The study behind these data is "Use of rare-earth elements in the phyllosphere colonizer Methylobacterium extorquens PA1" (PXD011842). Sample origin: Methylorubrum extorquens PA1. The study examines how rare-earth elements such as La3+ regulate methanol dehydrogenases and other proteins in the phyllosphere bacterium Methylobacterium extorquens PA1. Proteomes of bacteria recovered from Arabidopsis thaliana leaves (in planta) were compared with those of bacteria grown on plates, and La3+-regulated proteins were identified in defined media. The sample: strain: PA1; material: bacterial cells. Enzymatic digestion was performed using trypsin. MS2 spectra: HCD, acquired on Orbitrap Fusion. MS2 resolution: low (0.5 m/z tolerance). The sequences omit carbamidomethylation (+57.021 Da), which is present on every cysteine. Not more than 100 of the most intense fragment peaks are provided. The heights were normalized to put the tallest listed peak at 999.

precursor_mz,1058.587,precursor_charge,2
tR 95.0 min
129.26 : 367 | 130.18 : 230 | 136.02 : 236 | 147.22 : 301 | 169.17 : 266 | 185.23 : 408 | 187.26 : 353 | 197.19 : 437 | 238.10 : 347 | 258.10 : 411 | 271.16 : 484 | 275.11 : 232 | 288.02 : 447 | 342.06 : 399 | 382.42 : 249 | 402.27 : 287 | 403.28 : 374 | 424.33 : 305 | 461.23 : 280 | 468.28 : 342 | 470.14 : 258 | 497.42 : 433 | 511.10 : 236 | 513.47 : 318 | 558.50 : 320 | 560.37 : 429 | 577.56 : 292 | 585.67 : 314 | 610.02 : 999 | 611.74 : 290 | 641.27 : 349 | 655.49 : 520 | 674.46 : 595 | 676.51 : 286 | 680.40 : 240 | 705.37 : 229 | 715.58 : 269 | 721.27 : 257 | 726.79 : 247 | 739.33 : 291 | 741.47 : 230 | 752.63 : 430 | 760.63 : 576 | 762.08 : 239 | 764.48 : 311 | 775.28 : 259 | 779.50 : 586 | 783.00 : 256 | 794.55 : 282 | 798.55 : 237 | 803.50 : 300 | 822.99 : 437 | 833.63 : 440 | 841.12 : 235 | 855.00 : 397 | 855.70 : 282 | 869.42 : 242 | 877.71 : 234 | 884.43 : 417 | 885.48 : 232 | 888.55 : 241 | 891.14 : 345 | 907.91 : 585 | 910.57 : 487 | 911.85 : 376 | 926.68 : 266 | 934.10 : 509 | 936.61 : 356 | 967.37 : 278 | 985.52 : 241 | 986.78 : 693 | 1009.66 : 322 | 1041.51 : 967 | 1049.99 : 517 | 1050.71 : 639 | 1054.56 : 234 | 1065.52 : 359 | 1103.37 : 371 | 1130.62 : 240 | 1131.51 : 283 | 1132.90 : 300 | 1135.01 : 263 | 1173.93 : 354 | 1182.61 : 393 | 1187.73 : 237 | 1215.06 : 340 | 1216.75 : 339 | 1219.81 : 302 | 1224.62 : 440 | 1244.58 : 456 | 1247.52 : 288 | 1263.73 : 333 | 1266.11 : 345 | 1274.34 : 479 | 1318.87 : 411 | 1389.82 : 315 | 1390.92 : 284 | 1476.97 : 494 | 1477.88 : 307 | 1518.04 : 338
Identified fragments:
147.22  y1 +K
560.37  y6
986.78  y10
1247.52  y12 +NF
641.27  b6
869.42  b8 +LD
1130.62  b10 +NF
985.52  b19(2+) or y19-H2O(2+)
1049.99  precursor-H2O(2+)
First choice: KLAQAELDNFISILAGEGVK
Chance of being right: 90%
Calculated mass: 2115.1576 Da
Cleavages seen: 5 of 19
Protein: Amidinotransferase (gatm, A0A1S1P0T0)
Protein positions: 98-117
Species: Methylorubrum extorquens
Residues the ladder does not order: K1-E6, L7-D8, N9-F10, I11-L14, A15-V19